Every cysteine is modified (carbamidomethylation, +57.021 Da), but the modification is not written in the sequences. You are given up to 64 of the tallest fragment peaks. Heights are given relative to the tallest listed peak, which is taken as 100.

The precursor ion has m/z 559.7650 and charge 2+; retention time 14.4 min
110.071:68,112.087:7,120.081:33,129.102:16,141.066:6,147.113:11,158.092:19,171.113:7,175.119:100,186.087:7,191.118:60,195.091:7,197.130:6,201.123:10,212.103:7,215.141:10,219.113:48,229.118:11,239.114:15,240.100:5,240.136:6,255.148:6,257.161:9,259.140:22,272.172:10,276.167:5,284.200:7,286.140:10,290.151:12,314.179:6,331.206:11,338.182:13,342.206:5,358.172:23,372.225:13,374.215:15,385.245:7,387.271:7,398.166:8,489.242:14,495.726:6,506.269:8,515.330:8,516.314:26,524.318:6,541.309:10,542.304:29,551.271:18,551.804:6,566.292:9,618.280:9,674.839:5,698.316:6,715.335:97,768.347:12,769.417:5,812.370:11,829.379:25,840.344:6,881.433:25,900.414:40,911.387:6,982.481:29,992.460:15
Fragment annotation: 175.119 (y1 +R); 374.215 (y3 +AQ); 489.242 (y4 +D); 618.280 (y5 +E); 715.335 (y6 +P); 358.172 (y6 2+); 829.379 (y7 +N); 900.414 (y8 +A); 219.113 (b2 +AF); 290.151 (b3 +A); 158.092 (y1-NH3); 698.316 (y6-NH3); 191.118 (a2); 186.087 (int AN); 212.103 (int NP); 112.087 (imm R-NH3); 120.081 (imm F)
Peptide candidates:
* AFANPEDAQR	very high
PTMs: none | Theoretical neutral mass: 1117.5152 Da | Cleavages seen: 7 of 9 | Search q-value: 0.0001 | Protein match: Prostaglandin E synthase (PTGES, Q95L14) | Protein positions: 44-53 | Neutral mass: 1117.515 Da | Residues whose order the peaks leave open: A1-F2, A8-Q9
Looks chimeric with: HTLSDVEYR [z=2] - 239.114 (b2); 338.182 (y2); 566.292 (y4); 768.347 (y6); 881.433 (y7); 982.481 (y8)

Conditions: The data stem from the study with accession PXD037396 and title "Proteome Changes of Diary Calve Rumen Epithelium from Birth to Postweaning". Organism: Bos taurus. The peptides come from proteins digested with trypsin. Instrument and fragmentation method: Q Exactive HF, HCD.